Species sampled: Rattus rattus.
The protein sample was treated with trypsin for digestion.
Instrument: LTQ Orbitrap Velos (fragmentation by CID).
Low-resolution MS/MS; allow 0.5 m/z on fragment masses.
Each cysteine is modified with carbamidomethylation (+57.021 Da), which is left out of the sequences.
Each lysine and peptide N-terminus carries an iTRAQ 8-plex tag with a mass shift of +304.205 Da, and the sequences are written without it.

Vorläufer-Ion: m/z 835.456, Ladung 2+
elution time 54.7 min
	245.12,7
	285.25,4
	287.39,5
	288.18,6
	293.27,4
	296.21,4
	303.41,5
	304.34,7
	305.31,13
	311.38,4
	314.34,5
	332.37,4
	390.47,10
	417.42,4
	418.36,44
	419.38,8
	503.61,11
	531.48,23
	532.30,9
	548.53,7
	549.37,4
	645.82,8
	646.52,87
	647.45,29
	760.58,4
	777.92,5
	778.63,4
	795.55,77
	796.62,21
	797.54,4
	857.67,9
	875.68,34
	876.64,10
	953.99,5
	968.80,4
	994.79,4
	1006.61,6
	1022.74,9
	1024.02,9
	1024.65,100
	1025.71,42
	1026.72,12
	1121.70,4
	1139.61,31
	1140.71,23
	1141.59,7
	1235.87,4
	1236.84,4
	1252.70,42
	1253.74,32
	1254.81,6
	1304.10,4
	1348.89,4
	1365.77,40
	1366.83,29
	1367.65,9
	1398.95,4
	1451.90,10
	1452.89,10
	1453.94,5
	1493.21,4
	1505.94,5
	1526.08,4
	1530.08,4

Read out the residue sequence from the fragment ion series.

With m/z 835.456 and charge 2+, the precursor has a neutral mass of 1668.897 Da.

Reading from the C-terminal end, the y series starts at water plus a proton (19.018):
y(n) 549.37: +530.35 = a gap of unknown composition
y(n) 795.55: +246.18 = a gap that may be D + M, or F + V, or M(+15.99) + V (this step gives no order)
y(n) 1024.65: +229.10 = a gap that may be D + N, or Q + T (this step gives no order)
y(n) 1139.61: +114.96 = D
y(n) 1252.70: +113.09 = L/I
MH+ exceeds the last y ion by 417.20, corresponding to L/I with the terminal +304.21

b series, N-terminal end first, starting from the mass of a proton (1.007):
b1 418.36: +417.35 = L/I with the terminal +304.21
b2 531.48: +113.12 = L/I
b3 646.52: +115.04 = D
b(n) 760.58: +114.06 = maybe N, or G + G
b(n) 875.68: +115.10 = D
b(n) 1022.74: +147.06 = F

Joining the ladders at b 1022.74 and y 549.37: 98.80 = V

These singly charged ions give only part of the sequence: LLD(114.06 Da)DFV(530.35 Da). L stands for leucine or isoleucine, which have the same mass.

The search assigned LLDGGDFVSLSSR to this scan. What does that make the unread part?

114.06 = GG (calculated 114.043)
530.35 = SLSSR (calculated 530.281)
Total: 1668.899 Da calculated, 1668.897 Da from the precursor.

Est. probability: 0.99
What each peak is: y5 at 549.37, y7 at 795.55, y10 at 1024.65, y11 at 1139.61, y12 at 1252.70, b1 at 418.36, b2 at 531.48, b3 at 646.52, b5 at 760.58, b6 at 875.68, b7 at 1022.74, y2-NH3 at 245.12, y3-NH3 at 332.37, y7-NH3 at 778.63, y10-H2O at 1006.61, b6-H2O at 857.67, a1 at 390.47, a2 at 503.61, b1 M+1 at 419.38, b2 M+1 at 532.30, b3 M+1 at 647.45, y7 M+1 at 796.62, b6 M+1 at 876.64, y10 M+1 at 1025.71, y11 M+1 at 1140.71, y12 M+1 at 1253.74